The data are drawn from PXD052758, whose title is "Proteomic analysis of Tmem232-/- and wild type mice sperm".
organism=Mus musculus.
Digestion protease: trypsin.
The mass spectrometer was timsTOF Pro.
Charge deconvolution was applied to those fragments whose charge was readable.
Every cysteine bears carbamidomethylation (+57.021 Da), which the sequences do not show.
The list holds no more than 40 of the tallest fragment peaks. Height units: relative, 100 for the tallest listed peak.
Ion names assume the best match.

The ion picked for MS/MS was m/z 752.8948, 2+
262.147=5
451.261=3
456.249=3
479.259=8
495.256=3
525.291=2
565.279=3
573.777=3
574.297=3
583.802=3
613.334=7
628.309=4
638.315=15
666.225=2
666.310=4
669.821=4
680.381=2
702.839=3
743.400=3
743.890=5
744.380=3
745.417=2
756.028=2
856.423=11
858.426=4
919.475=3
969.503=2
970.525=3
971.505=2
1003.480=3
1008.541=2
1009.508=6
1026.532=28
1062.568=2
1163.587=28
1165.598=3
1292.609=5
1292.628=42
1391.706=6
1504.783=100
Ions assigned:
m/z 262.147: y2
m/z 613.334: y5
m/z 856.423: y7
m/z 969.503: y8
m/z 1026.532: y9
m/z 1163.587: y10
m/z 1292.628: y11
m/z 1391.706: y12
m/z 479.259: b4
m/z 1008.541: y9-H2O
m/z 1009.508: y9-NH3
m/z 573.777: y10-NH3++
m/z 638.315: y11-NH3++
m/z 451.261: a4
m/z 743.890: precursor-H2O++
m/z 744.380: precursor-NH3++
m/z 1504.783: precursor
Sequence: LVEHGLNETIHSR [99%]
Modified residues: none
Chemical formula: C64H105N21O21
Calculated monoisotopic mass: 1503.7794 Da
Intensity explained: 80%
Bonds covered: 8 of 12
Taxon: Mus musculus
Measured neutral mass: 1503.775 Da
Residues the ladder does not order: N7-E8, T9-H11, S12-R13